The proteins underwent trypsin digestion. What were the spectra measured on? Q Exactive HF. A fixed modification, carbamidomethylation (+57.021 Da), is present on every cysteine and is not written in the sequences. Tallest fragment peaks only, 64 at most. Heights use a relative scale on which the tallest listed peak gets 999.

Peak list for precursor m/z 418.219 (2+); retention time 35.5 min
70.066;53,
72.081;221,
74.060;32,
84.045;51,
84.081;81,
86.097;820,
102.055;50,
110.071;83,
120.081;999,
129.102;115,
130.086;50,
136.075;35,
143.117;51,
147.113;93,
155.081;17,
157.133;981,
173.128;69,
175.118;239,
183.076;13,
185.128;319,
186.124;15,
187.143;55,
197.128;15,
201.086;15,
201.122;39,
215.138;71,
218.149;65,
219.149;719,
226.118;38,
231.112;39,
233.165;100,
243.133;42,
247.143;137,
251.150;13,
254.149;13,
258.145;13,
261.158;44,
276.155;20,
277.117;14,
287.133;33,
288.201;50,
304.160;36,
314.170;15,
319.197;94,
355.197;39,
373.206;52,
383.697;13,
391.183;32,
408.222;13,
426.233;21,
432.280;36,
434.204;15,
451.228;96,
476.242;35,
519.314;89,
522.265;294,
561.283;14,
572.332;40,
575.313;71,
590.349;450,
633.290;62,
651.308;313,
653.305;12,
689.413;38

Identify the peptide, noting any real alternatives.
ALEAFER
Posterior probability: 99%
Other contenders: nothing close

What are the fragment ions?
mz,ion
120.08,imm F
157.13,a2
86.10,imm L/I
185.13,b2
651.31,y5
522.27,y4
175.12,y1
451.23,y3
215.14,int LE-CO
84.05,imm E-H2O
102.06,imm E
243.13,int LE
304.16,y2
287.13,y2-NH3
314.17,b3
434.20,y3-NH3
201.09,int EA
277.12,int FE
183.08,int EA-H2O

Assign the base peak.
m/z 120.081 is assigned as imm F, that is, the immonium ion of phenylalanine.